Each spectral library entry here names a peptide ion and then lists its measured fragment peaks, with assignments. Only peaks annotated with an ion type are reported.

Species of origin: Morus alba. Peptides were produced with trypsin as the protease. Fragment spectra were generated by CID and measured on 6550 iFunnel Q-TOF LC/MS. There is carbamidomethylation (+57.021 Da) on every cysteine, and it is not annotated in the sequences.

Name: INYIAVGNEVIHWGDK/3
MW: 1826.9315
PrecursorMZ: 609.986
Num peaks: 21
72.08 28 imm V
86.09 97 imm L/I
147.11 22 y1
200.14 33 a2
211.11 22 b2-NH3
228.13 100 b2
363.21 12 a3
391.20 47 b3
569.26 9 y10-NH3++
577.78 14 y10++
603.97 9 precursor-H2O+++
618.32 13 y11-H2O++
624.28 8 y5-H2O
627.31 24 y11++
662.84 29 y12++
663.34 39 y12++ M+1
714.39 14 b7-NH3
719.37 36 y13++
755.38 11 y6
800.92 23 y14++
857.93 14 y15++
Est. probability: 0.99

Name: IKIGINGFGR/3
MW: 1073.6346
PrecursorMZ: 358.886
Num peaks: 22
86.10 100 imm L/I
87.05 3 imm N
120.08 10 imm F
190.11 16 y3++
205.10 5 internal GF
232.14 15 y2
242.18 8 b2
267.12 5 y5-NH3++
275.64 11 y5++
320.21 3 b6++
352.88 30 precursor-H2O+++
353.20 22 precursor-NH3+++
379.21 9 y3
384.29 6 a4
412.30 3 b4
417.24 17 y8++
436.23 33 y4
472.77 6 y9-NH3++
481.28 35 y9++
550.27 9 y5
720.39 7 y7
833.46 4 y8
Est. probability: 0.99

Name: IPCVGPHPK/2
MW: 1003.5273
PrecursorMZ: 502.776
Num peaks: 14
70.06 67 imm P
72.08 17 imm V
86.10 30 imm L/I
147.11 12 y1
211.14 7 b2
244.16 16 y2
371.17 16 b3
446.23 100 y8++
470.24 12 b4
493.76 35 precursor-H2O++
527.26 8 b5
634.36 10 y6
761.38 24 b7
794.40 29 y7
Est. probability: 0.90